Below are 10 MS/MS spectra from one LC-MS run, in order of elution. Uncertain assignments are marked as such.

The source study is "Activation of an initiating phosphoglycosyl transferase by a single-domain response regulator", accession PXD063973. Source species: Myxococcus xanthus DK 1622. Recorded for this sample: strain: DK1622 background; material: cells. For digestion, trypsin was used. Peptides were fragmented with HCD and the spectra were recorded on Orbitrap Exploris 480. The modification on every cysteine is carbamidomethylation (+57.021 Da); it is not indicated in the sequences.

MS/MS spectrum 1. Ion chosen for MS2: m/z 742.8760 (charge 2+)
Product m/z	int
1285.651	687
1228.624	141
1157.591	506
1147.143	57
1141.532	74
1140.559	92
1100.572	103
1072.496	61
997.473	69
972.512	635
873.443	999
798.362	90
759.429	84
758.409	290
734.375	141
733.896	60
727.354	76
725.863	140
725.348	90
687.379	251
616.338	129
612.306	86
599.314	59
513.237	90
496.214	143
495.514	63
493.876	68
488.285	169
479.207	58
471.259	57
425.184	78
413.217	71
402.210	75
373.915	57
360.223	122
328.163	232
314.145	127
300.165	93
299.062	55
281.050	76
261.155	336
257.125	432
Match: no confident match

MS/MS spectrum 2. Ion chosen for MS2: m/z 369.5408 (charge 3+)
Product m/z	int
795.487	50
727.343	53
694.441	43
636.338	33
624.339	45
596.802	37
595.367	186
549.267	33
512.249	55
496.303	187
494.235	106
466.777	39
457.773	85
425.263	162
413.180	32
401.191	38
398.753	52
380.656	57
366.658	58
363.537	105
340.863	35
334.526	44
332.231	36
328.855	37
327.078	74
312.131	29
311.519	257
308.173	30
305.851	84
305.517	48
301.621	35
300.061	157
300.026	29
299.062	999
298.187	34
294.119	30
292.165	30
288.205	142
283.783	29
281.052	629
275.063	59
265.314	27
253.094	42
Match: unassigned

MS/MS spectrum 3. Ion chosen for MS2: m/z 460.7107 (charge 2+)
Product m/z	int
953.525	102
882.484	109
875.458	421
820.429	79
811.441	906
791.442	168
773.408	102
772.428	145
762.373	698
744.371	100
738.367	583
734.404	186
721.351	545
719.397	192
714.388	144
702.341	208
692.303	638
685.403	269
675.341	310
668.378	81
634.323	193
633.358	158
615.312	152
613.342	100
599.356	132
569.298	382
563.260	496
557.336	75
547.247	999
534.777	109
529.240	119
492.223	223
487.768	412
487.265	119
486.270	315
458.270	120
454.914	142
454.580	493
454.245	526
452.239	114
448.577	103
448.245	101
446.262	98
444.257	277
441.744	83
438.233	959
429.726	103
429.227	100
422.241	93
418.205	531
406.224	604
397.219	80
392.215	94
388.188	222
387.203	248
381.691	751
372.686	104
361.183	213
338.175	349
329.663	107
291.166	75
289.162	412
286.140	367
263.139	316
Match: DLEAMADR (fair)
Annotation: 361.183 (y3), 492.223 (y4), 563.260 (y5), 692.303 (y6)
Likely also present: IVVDAAPTSHTLR, 3+, precursor 460.59. Ions: 613.342 (y5), 714.388 (y6), 811.441 (y7), 882.484 (y8)

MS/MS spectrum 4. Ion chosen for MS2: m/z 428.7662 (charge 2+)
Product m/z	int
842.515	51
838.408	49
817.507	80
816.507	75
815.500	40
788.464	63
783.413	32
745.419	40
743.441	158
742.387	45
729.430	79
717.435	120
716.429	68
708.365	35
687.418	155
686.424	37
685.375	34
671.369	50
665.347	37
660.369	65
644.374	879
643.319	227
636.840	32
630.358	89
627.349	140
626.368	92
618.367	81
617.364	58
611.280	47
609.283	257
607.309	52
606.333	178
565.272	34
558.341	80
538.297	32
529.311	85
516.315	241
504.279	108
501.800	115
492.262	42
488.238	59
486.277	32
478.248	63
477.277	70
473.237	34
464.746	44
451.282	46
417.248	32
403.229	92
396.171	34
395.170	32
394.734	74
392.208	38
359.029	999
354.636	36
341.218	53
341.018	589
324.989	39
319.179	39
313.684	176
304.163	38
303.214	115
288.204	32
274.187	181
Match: LVQLEVR (good)
Residues whose order the peaks leave open: V6-R7
Annotation: 274.187 (y2), 313.684 (y5-H2O++), 341.218 (b3), 403.229 (y3), 516.315 (y4), 626.368 (y5-H2O), 627.349 (y5-NH3), 644.374 (y5), 743.441 (y6)
Likely also present: AGEAHVVLSLER, 3+, precursor 427.57. Ions: 304.163 (y2), 417.248 (y3), 504.279 (y4), 565.272 (b6), 617.364 (y5), 716.429 (y6), 815.500 (y7)

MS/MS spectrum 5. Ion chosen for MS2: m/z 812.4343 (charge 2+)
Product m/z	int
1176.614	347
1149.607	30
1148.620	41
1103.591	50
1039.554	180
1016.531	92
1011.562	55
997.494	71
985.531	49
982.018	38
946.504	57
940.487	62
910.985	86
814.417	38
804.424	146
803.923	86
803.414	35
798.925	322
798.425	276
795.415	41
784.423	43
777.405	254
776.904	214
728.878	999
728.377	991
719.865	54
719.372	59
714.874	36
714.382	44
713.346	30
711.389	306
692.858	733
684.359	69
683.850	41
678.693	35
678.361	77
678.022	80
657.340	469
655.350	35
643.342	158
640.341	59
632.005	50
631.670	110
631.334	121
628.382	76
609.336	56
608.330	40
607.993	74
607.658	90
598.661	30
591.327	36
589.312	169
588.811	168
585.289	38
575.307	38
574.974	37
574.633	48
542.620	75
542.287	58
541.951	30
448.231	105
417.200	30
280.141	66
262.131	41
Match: none found

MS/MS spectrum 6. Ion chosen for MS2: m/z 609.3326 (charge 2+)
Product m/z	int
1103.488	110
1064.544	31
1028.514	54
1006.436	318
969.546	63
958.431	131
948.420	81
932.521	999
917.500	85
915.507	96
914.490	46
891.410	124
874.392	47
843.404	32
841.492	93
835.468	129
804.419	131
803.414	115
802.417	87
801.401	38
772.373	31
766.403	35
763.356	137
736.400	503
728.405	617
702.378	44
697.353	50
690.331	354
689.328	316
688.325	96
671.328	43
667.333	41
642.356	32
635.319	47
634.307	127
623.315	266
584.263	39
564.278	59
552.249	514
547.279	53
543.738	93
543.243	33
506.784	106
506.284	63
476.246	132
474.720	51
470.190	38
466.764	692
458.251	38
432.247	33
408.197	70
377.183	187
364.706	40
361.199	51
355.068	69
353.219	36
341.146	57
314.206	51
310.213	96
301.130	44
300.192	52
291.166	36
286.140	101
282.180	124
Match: DAVPVIFGQGSK (good)
Residues whose order the peaks leave open: D1-V3, G8-Q9, G10-K12
Annotation: 286.140 (b3), 291.166 (y3), 310.213 (PVI internal), 458.251 (y9-NH3++), 466.764 (y9++), 476.246 (y5), 623.315 (y6), 736.400 (y7), 835.468 (y8), 932.521 (y9)

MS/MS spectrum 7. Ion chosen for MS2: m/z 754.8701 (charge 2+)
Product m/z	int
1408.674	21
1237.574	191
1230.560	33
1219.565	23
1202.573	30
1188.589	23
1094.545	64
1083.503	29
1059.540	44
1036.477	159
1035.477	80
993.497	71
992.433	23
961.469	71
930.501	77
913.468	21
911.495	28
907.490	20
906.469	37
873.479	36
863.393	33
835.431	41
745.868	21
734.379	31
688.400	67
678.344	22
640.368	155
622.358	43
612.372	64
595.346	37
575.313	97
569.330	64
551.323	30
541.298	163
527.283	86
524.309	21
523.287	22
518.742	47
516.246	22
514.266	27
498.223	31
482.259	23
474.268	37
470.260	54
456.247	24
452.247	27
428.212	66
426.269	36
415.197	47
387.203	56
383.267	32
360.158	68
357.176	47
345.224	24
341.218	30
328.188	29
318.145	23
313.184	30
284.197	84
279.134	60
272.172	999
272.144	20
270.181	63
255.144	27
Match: no peptide assigned

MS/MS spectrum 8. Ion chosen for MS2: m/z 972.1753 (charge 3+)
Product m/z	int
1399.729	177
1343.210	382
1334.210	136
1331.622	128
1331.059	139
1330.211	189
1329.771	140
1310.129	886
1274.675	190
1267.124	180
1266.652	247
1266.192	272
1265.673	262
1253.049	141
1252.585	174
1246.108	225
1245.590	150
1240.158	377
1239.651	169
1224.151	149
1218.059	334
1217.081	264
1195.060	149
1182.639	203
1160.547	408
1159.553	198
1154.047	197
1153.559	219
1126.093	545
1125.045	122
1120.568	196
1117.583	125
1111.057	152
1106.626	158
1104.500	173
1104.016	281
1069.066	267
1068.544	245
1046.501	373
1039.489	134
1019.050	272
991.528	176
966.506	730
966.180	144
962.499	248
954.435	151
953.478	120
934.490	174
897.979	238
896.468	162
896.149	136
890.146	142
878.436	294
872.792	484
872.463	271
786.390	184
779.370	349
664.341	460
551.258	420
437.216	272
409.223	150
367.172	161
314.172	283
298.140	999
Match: no reliable match

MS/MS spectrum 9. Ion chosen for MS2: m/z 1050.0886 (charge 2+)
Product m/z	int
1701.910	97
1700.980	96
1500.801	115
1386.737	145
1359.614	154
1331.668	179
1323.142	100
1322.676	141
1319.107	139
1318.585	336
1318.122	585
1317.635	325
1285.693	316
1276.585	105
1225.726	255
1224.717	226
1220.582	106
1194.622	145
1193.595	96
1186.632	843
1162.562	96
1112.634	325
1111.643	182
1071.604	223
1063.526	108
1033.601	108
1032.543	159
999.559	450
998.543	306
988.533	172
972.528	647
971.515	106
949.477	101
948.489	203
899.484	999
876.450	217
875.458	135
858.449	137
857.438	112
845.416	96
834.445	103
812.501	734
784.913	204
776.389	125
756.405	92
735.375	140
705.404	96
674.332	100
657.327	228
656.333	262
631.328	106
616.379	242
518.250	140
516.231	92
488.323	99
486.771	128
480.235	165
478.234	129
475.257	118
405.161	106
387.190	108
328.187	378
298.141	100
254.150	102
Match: LALTFDDVLLVPGESSVVPK (fair)
Annotation: 776.389 (b7), 857.438 (b8-H2O), 875.458 (b8), 899.484 (y9), 988.533 (b9), 998.543 (y10), 1111.643 (y11), 1224.717 (y12), 1225.726 (y12 13C)

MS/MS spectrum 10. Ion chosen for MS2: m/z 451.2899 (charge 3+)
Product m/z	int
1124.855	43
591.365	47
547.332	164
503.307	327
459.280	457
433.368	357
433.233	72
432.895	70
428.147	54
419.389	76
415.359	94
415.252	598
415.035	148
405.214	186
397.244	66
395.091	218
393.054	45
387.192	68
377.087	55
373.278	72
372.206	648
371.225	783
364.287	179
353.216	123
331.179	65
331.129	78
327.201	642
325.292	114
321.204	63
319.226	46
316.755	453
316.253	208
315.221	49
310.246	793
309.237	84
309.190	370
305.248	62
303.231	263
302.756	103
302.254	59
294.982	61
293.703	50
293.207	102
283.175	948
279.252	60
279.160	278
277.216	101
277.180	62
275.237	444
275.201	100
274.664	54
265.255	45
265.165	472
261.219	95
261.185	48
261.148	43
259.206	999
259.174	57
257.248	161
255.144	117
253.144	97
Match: unidentified